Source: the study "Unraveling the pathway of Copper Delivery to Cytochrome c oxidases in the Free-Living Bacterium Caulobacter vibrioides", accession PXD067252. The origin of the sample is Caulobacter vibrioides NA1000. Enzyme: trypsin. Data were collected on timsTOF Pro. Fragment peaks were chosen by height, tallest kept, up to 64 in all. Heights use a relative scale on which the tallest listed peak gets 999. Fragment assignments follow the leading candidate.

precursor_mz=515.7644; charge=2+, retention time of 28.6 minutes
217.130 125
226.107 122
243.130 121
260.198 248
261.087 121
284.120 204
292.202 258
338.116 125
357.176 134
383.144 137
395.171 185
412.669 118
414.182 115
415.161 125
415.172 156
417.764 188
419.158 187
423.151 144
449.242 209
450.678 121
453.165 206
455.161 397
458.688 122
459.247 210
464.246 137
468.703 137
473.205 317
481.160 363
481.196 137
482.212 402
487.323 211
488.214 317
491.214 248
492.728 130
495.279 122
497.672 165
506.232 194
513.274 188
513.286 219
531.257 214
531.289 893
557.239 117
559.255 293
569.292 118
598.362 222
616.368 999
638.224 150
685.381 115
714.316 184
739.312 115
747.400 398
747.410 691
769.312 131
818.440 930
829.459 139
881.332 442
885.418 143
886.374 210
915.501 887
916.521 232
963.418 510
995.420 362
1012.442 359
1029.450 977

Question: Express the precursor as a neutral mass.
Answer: The neutral mass is 1029.514 Da, from (m/z − 1.00728) × 2.

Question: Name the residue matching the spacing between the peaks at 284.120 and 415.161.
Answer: That is a gap of 131.041, so it matches methionine (M) (residue mass 131.040).

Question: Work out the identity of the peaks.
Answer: {"260.198": "y2", "487.323": "y4", "616.368": "y5", "747.410": "y6", "818.440": "y7", "915.501": "y8", "284.120": "b3", "415.161": "b4", "598.362": "y5-H2O", "449.242": "y8-H2O++", "357.176": "int EQV", "488.214": "int MEQV", "557.239": "int PAMEQ"}

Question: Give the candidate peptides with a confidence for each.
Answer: DPAMEQVIK
Reliability: near certain

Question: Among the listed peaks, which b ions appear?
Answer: b3 and b4.

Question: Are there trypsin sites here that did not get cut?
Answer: No missed cleavages.

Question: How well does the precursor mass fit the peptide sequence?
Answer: The expected m/z is 515.7655, making the error -2.2 ppm.

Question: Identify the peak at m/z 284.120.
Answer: That's b3 at m/z 284.120, in other words the first 3 residues (DPA), charge 1+.